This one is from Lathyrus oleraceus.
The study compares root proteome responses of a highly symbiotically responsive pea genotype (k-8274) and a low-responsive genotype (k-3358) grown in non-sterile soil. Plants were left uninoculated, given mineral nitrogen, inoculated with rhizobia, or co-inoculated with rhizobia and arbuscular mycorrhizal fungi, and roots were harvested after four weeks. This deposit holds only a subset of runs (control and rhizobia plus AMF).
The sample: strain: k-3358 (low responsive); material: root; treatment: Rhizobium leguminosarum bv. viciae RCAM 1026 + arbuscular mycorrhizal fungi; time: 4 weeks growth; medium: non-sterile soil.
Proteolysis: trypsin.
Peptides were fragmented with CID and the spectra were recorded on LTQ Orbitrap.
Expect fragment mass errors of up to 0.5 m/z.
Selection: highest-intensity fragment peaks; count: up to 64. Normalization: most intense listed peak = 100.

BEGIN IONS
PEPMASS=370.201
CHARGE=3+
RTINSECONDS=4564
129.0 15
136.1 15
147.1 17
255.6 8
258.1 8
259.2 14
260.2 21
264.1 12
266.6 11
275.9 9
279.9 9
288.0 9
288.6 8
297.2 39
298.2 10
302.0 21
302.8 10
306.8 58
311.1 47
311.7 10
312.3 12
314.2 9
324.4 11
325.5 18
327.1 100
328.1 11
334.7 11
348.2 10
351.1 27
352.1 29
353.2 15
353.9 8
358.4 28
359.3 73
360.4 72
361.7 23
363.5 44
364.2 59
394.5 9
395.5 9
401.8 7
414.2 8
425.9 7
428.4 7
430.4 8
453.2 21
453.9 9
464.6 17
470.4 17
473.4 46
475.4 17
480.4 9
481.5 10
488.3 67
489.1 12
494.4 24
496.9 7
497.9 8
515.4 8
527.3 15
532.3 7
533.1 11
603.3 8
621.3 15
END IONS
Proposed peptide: YKEEAEVLK (99%)
Share of listed intensity explained: 31%
Bond coverage: 6 of 8
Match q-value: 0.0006
From protein: transketolase (KIW84_076434, A0A9D4VXU0)
Measured neutral mass: 1107.581 Da
Order not shown by the fragments: K2-E4
Interpreted peaks:
- y3, 359.3
- y4, 488.3
- precursor-H2O^3, 364.2
- b5^2, 311.1
- y8^2, 473.4
- y2, 260.2
- y1, 147.1
- b5, 621.3
- imm(Y), 136.1
- y4 isotope, 489.1
- b4^2, 275.9
- b5-H2O, 603.3
- b4-H2O, 532.3